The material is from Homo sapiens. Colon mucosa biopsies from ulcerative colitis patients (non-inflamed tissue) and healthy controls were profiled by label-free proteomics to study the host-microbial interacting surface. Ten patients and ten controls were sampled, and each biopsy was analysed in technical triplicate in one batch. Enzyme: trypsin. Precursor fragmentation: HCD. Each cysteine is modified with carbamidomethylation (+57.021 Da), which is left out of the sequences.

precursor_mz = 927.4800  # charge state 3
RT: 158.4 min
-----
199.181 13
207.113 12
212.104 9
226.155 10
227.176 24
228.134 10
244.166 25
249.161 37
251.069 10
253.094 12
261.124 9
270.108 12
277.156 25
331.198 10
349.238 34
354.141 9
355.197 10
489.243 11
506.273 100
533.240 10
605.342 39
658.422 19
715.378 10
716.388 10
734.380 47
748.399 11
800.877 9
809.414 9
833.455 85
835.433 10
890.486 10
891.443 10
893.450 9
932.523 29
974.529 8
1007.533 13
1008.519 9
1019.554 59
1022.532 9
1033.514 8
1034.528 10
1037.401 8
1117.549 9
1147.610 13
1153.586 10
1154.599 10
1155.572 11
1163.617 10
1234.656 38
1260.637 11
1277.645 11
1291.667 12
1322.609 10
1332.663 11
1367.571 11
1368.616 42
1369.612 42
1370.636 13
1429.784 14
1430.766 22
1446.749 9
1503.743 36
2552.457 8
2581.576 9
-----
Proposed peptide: KTIQMGSFR[+0.9840]INPDGSQSVVEVPYAR, 0.40 or KTIQMGSFRIN[+0.9840]PDGSQSVVEVPYAR, 0.20 or KTIQMGSFRINPDGSQSVVEVPYAR as its M+1 isotope, 0.20 or KTIQ[+0.9840]MGSFRINPDGSQSVVEVPYAR, 0.15
Source protein: Protein canopy homolog 2 (CNPY2, Q9Y2B0)
Precursor neutral mass: 2779.418 Da
Identified fragments, taking the likeliest candidate:
- int. NP, 212.104
- int. IN, 228.134
- int. PY, 261.124
- int. PDG, 270.108
- y4-NH3, 489.243
- y4, 506.273
- y5, 605.342
- y6, 734.380
- y15-NH3 2+, 800.877
- y7, 833.455
- b8, 893.450
- y8, 932.523
- y9, 1019.554
- b9-NH3, 1033.514
- y10, 1147.610
- y21 2+, 1155.572
- b10, 1163.617
- y11, 1234.656
- b11-NH3, 1260.637
- y12, 1291.667
- y14, 1503.743